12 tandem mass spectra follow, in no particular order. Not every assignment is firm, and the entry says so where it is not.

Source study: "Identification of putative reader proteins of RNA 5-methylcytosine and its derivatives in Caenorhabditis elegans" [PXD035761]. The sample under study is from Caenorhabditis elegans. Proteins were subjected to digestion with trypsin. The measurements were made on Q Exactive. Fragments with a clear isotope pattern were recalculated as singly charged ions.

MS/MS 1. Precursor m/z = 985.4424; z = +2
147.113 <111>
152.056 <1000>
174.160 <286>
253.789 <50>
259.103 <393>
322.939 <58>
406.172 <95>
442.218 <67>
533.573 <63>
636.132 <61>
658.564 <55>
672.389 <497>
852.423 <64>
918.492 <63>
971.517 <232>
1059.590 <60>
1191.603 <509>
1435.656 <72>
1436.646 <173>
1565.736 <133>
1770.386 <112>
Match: SGNFEDEGYANNPSDLIK (good, 90%)
Share of listed intensity explained: 46% | Bond coverage: 7 of 17
Assigned peaks:
  147.113 y1+
  259.103 b3+
  406.172 b4+
  672.389 y6+
  971.517 y9+
  1191.603 y11+
  1435.656 y13+

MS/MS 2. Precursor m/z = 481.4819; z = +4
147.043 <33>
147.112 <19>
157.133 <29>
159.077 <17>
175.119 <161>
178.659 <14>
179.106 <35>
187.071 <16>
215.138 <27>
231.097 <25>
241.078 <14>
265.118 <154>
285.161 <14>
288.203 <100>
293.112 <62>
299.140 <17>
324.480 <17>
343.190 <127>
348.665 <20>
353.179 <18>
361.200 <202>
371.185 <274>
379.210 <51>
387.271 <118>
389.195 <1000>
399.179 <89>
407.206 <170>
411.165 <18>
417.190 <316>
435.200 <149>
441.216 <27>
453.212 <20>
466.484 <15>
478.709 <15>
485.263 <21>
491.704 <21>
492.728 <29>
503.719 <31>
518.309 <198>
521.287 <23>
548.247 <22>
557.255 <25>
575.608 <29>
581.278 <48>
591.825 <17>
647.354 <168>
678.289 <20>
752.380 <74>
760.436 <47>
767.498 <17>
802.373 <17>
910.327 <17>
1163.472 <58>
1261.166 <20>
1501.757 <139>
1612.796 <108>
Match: YEEGFDRHELEMVLR (firm, 99%)
Share of listed intensity explained: 29% | Bond coverage: 9 of 14
Assigned peaks:
  175.119 y1+
  265.118 a2+
  288.203 y2+
  293.112 b2+
  387.271 y3+
  518.309 y4+
  591.825 y9++
  647.354 y5+
  760.436 y6+
  1163.472 b9+
  1501.757 y12+
  1612.796 y13-H2O+

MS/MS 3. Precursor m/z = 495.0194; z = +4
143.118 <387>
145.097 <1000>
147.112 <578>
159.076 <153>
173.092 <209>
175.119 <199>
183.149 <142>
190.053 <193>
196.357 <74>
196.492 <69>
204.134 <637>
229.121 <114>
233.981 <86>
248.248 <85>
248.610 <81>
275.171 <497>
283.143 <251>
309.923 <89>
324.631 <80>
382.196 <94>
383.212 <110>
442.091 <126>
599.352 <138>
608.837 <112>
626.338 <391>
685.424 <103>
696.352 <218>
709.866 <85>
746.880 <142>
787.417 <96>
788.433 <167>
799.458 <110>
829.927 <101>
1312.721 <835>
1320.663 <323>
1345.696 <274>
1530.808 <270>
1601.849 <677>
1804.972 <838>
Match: TAGIFRDEREVAFPIAGK (good, 90%)
Share of listed intensity explained: 42% | Bond coverage: 7 of 17
Assigned peaks:
  145.097 a2+
  147.112 y1+
  173.092 b2+
  204.134 y2+
  275.171 y3+
  608.837 y11++
  746.880 b13++
  1345.696 b12+
  1804.972 y16+

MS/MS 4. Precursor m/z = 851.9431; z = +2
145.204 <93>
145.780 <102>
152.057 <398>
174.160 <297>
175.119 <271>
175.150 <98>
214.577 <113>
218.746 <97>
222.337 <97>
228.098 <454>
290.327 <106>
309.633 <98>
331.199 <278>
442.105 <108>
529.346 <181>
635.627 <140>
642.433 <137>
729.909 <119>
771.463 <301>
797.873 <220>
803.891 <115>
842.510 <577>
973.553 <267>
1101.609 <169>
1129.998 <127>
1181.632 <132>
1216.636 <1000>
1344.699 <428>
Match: GTSIQDQMAEIQLIR (firm, 99%)
Share of listed intensity explained: 53% | Bond coverage: 8 of 14
Assigned peaks:
  175.119 y1+
  228.098 b3-H2O+
  529.346 y4+
  642.433 y5+
  842.510 y7+
  973.553 y8+
  1101.609 y9+
  1216.636 y10+
  1344.699 y11+

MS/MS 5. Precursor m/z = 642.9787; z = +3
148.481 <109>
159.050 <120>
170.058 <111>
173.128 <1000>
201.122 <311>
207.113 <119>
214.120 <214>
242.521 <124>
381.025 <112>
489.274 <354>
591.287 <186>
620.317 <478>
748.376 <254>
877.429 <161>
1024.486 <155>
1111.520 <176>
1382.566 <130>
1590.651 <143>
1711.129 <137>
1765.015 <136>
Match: SLDTSVNVSFEQMNLSR (good, 90%)
Share of listed intensity explained: 65% | Bond coverage: 6 of 16
Assigned peaks:
  173.128 a2+
  201.122 b2+
  214.120 int(VN)
  489.274 y4+
  620.317 y5+
  748.376 y6+
  1024.486 y8+
  1111.520 y9+

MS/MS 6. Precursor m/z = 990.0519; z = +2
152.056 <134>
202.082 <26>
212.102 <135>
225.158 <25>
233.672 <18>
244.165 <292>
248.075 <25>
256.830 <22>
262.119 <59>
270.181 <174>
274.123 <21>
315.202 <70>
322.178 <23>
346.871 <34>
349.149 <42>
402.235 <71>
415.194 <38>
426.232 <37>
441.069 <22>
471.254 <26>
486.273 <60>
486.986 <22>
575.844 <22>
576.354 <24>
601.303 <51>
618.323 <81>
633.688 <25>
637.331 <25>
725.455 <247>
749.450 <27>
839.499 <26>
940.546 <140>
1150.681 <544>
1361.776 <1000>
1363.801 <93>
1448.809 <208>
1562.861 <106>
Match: LGVFNSPNPLTNPLLSAPK (firm, 99%)
Share of listed intensity explained: 84% | Bond coverage: 11 of 18
Assigned peaks:
  202.082 int(NS)
  212.102 int(PN)
  244.165 y2+
  262.119 int(FN)
  270.181 b3+
  315.202 y3+
  349.149 int(FNS)
  402.235 y4+
  426.232 int(NPLT)
  575.844 y11++
  601.303 b6-NH3+
  618.323 b6+
  637.331 int(PNPLTN)
  725.455 y7+
  839.499 y8+
  940.546 y9+
  1150.681 y11+
  1361.776 y13+
  1448.809 y14+
  1562.861 y15+

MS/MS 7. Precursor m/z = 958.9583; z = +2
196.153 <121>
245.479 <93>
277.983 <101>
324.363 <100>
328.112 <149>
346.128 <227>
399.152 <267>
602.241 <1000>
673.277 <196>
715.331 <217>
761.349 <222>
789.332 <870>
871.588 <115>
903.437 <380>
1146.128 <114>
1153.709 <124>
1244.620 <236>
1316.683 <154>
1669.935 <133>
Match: (+42.01)-SDTANAAVEIGEEALEQK (tentative, 60%)
Assigned peaks:
  328.112 b3-H2O+
  346.128 b3+
  399.152 b4-H2O+
  602.241 b6+
  673.277 b7+
  903.437 y8+
  1244.620 y11+

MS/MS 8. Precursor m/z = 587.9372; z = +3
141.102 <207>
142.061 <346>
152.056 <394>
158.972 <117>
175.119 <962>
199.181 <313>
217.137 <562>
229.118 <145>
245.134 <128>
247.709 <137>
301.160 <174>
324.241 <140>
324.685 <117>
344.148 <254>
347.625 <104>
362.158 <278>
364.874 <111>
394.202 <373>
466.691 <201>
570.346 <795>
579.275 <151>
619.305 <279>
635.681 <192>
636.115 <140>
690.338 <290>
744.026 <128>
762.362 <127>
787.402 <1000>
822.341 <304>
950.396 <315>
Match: MLAGDEEGTAPAGTNAEK (tentative, 60%)
Assigned peaks:
  217.137 a2+
  245.134 b2+
  394.202 y8++
  619.305 y6+
  690.338 y7+
  787.402 y8+

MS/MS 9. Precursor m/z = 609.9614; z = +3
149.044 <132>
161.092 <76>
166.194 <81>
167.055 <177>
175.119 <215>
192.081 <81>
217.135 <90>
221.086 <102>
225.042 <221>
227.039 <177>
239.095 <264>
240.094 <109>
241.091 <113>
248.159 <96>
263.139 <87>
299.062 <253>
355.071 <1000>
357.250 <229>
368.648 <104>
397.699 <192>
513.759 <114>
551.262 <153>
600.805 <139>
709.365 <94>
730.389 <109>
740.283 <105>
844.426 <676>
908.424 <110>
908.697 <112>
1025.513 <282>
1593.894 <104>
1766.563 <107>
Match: VYTSNNQLGGPEVM(+15.99)FR (good, 90%)
Share of listed intensity explained: 26% | Bond coverage: 4 of 15
Assigned peaks:
  175.119 y1+
  263.139 b2+
  397.699 y6++
  551.262 y4-NH3+
  730.389 y6-CH4SO+
  844.426 y8-CH4SO+
  908.424 y8+

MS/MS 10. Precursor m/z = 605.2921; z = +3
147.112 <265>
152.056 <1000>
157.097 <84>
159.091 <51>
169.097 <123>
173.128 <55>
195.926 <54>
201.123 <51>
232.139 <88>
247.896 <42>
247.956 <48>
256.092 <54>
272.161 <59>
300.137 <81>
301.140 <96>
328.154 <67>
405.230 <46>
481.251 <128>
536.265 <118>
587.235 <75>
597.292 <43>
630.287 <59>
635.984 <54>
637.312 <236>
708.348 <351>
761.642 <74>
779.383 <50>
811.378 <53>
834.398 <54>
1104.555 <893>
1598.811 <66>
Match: GSEPAYPSVFAATSSTNK (good, 90%)
Share of listed intensity explained: 24% | Bond coverage: 5 of 17
Assigned peaks:
  147.112 y1+
  256.092 b3-H2O+
  536.265 y5+
  637.312 y6+
  708.348 y7+
  779.383 y8+

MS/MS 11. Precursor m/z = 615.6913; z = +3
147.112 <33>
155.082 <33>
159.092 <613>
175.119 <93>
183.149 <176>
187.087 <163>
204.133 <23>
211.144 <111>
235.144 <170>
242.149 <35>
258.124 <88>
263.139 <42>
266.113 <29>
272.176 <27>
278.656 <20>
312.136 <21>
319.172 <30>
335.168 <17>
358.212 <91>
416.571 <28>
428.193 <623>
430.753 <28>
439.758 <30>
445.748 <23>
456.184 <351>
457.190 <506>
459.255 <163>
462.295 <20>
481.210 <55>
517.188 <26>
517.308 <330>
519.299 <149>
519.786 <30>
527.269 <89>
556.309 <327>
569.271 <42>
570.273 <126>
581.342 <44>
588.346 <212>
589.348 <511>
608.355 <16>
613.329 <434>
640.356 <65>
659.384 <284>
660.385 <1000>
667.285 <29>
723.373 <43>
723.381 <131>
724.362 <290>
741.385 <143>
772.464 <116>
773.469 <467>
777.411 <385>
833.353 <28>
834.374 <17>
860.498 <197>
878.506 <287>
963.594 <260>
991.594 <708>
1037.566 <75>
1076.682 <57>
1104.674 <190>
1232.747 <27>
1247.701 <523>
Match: (-17.03)-QVLTRPLSLIQGPPGTGK (firm, 99%)
Share of listed intensity explained: 52% | Bond coverage: 9 of 17
Assigned peaks:
  147.112 y1+
  155.082 int(GP)
  183.149 int(PL-CO)
  204.133 y2+
  211.144 int(PL)
  242.149 int(IQ)
  278.656 y6++
  430.753 b8-H2O++
  439.758 b8++
  459.255 y5+
  556.309 y6+
  581.342 b5+
  608.355 b11-NH3++
  613.329 y7+
  660.385 b6-H2O+
  723.381 y8-H2O+
  724.362 y8-NH3+
  741.385 y8+
  773.469 b7-H2O+
  860.498 b8-H2O+
  878.506 b8+
  963.594 a9+
  991.594 b9+
  1037.566 y11-NH3+
  1076.682 a10+
  1104.674 b10+
  1232.747 b11+
  1247.701 y13-NH3+

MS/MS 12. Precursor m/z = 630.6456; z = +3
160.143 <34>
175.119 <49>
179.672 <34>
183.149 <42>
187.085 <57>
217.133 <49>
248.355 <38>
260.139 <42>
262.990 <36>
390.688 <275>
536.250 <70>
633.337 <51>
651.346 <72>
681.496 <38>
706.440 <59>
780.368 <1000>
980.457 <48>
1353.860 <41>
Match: QPSPIQMQSIPFMTER (good, 90%)
Share of listed intensity explained: 77% | Bond coverage: 4 of 15
Assigned peaks:
  175.119 y1+
  390.688 y6++
  536.250 y4+
  633.337 b6-H2O+
  651.346 b6+
  780.368 y6+
  980.457 b9-NH3+